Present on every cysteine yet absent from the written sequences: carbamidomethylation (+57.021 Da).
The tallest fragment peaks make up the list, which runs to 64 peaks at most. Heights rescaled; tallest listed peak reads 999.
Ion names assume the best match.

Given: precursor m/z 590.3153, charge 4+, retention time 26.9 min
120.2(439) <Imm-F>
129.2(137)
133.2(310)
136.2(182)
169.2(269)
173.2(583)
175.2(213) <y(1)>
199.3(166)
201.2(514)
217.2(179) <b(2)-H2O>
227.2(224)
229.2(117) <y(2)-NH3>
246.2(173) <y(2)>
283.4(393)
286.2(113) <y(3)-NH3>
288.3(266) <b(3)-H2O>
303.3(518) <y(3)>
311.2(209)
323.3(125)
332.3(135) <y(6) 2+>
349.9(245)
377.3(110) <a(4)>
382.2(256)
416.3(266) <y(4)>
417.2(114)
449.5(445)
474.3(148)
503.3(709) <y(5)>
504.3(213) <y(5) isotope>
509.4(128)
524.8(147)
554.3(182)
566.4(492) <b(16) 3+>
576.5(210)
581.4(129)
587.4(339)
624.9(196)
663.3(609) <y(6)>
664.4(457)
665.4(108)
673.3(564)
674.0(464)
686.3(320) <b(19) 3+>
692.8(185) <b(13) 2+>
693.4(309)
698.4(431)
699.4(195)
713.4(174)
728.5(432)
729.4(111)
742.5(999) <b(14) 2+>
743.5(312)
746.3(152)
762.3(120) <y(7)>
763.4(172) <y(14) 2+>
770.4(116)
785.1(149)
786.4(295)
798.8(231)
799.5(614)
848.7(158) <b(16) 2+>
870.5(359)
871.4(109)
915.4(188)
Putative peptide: FSAVADKNPLHFGVIVCSLGAR, 99%
Cleavages seen: 10 of 21
Observed mass: 2357.232 Da
Residues the ladder does not order: F1-N8, P9-G13

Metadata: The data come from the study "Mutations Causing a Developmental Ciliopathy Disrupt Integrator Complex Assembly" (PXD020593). Species listed for the study: Drosophila melanogaster and Homo sapiens. Digestion was done with trypsin. Tandem mass spectra were obtained on Orbitrap Fusion. MS2 resolution: low (0.5 m/z tolerance).